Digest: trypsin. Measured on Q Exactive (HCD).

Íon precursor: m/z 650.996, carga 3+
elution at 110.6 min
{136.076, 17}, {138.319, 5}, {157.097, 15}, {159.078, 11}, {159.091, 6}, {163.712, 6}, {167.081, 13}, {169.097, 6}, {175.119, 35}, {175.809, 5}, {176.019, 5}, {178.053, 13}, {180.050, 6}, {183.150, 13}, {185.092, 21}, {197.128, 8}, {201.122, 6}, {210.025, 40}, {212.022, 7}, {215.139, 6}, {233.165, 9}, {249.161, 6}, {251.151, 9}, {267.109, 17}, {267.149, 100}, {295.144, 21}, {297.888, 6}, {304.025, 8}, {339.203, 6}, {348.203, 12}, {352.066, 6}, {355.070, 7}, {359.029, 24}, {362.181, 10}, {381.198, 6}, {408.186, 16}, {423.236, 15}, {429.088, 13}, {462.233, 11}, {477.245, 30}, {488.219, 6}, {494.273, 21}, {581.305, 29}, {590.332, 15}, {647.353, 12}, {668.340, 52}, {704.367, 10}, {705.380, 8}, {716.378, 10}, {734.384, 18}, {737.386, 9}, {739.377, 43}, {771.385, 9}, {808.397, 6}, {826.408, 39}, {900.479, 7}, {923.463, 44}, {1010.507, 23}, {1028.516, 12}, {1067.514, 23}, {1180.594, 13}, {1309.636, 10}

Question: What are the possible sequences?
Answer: FFPLHEIGSPSASSATFR (99%)

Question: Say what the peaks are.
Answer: int SP-CO (157.10) | int SA (159.08) | int SP-H2O (167.08) | y(1) (175.12) | int SP (185.09) | int LH (251.15) | int HE (267.11) | a(2) (267.15) | b(2) (295.14) | int PLH (348.20) | y(3) (423.24) | y(9)++ (462.23) | y(4)-NH3 (477.25) | y(4) (494.27) | y(5) (581.31) | int PLHEI (590.33) | int PLHEIG (647.35) | y(6) (668.34) | y(7) (739.38) | b(6) (771.39) | y(8)-H2O (808.40) | y(8) (826.41) | y(9) (923.46) | b(9) (1028.52) | y(11) (1067.51) | y(12) (1180.59) | y(13) (1309.64)

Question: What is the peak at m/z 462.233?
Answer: At m/z 462.233: y(9)++, corresponding to the last 9 residues (PSASSATFR), charge 2+.

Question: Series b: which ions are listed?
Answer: b2, b6 and b9.

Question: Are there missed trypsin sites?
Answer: None present.

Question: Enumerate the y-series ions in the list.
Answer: y1, y3, y4, y5, y6, y7, y8, y9, y11, y12 and y13.